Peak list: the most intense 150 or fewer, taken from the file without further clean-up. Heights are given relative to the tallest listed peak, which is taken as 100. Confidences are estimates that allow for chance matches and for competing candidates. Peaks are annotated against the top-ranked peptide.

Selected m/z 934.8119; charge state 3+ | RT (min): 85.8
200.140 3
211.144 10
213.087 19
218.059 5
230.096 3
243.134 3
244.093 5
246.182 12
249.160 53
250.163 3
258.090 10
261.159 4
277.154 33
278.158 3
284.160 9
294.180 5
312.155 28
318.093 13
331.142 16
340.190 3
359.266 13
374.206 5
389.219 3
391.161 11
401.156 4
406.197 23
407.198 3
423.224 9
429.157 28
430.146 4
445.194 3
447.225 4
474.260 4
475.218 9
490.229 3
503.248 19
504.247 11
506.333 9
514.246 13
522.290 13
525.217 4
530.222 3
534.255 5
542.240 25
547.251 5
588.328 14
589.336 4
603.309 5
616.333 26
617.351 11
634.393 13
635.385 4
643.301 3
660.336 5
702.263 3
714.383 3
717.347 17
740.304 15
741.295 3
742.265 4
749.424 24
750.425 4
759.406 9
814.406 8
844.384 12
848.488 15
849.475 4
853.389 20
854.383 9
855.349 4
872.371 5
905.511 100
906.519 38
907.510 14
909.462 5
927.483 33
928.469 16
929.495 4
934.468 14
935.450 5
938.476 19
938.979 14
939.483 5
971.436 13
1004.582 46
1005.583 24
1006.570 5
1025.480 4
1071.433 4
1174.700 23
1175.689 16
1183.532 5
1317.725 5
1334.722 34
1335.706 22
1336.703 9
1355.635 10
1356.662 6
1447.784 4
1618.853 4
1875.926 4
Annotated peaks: 211.14 -> PI internal | 213.09 -> PD internal | 218.06 -> C(cam)G internal | 230.10 -> PC(cam)-CO internal | 243.13 -> IE internal | 244.09 -> DQ internal | 246.18 -> y2 | 249.16 -> a2 | 250.16 -> a2 isotope | 258.09 -> PC(cam) internal | 261.16 -> FL internal | 277.15 -> b2 | 278.16 -> b2 isotope | 312.16 -> PDV internal | 331.14 -> IC(cam)G internal | 359.27 -> y3 | 389.22 -> QFL internal | 391.16 -> DQF internal | 406.20 -> b3 | 407.20 -> b3 isotope | 423.22 -> PIPD internal | 429.16 -> PC(cam)GN internal | 490.23 -> VDQF internal | 503.25 -> b4 | 504.25 -> DQFL internal | 506.33 -> y4 | 522.29 -> PIPDV internal | 542.24 -> PC(cam)GNI internal | 616.33 -> b5 | 634.39 -> y5 | 749.42 -> y6 | 750.43 -> y6 isotope | 848.49 -> y7 | 905.51 -> y8 | 906.52 -> y8 isotope | 909.46 -> b8-H2O | 927.48 -> b8 | 938.48 -> y17^2 | 938.98 -> y17^2 isotope | 939.48 -> y17^2 2nd isotope | 1004.58 -> y9 | 1005.58 -> y9 isotope | 1174.70 -> y11 | 1334.72 -> y12 | 1355.64 -> b12 | 1447.78 -> y13 | 1618.85 -> y15 | 1875.93 -> y17
First choice: YIEPIPDVPC(cam)GNIC(cam)GLVGVDQFLVK - 99%
PTMs: carbamidomethylation on C10 and carbamidomethylation on C14
Monoisotopic mass: 2801.4132 Da
Cleavages seen: 17 of 24
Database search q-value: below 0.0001

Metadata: The sample was prepared from Dreissena polymorpha. The enzyme used for digestion was trypsin. The instrument was Q Exactive.